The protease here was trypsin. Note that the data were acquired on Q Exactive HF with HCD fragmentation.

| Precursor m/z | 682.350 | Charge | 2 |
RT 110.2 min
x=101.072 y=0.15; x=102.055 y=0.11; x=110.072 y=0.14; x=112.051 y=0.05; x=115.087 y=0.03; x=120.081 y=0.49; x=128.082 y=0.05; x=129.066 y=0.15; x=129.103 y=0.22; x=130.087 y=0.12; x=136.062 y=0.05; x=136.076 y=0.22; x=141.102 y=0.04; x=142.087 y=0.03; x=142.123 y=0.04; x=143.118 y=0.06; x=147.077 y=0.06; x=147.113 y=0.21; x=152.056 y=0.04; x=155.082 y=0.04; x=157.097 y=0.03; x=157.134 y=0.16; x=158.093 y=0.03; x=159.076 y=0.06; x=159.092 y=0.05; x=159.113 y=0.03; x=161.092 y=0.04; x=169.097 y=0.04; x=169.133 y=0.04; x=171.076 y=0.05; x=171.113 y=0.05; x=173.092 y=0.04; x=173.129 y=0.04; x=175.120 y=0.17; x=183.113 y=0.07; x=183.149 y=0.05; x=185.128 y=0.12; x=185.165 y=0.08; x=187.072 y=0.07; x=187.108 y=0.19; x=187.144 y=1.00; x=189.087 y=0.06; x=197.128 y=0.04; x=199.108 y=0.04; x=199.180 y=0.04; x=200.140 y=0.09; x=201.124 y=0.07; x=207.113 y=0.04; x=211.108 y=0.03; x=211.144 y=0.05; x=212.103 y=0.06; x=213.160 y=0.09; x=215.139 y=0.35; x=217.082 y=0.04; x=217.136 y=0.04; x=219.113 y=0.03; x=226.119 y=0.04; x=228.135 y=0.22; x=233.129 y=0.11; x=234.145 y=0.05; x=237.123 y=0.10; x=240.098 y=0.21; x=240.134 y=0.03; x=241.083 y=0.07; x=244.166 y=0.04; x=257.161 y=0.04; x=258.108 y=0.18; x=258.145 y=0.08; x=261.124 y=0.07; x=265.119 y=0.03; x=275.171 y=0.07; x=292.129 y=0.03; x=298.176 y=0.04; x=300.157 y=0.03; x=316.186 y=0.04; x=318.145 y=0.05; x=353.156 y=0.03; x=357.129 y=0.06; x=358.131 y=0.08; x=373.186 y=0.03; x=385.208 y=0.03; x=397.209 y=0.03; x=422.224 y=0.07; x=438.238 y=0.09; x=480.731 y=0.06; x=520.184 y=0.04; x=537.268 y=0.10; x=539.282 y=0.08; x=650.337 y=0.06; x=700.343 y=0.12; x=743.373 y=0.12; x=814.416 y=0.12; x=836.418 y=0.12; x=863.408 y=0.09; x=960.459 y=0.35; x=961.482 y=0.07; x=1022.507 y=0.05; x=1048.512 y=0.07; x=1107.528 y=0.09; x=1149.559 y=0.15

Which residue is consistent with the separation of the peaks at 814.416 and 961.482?
The spacing of 147.066 matches phenylalanine (F), whose residue mass is 147.068.

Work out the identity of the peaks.
147.113 y1; 275.171 y2; 438.238 y3; 539.282 y4; 743.373 y6; 814.416 y7; 961.482 y8; 1048.512 y9; 1149.559 y10; 215.139 b2; 316.186 b3; 129.103 y1-H2O; 130.087 y1-NH3; 257.161 y2-H2O; 258.145 y2-NH3; 197.128 b2-H2O; 298.176 b3-H2O; 385.208 b4-H2O; 187.144 a2; 101.072 immonium Q; 120.081 immonium F; 136.076 immonium Y

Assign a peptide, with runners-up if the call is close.
TITSFAGFTYQK 0.99
Further peaks fit a co-eluting peptide: EQFPYYFNTR, 2+, precursor 682.82. Ions: 175.120 y1; 258.108 b2; 700.343 y5; 863.408 y6; 960.459 y7; 1107.528 y8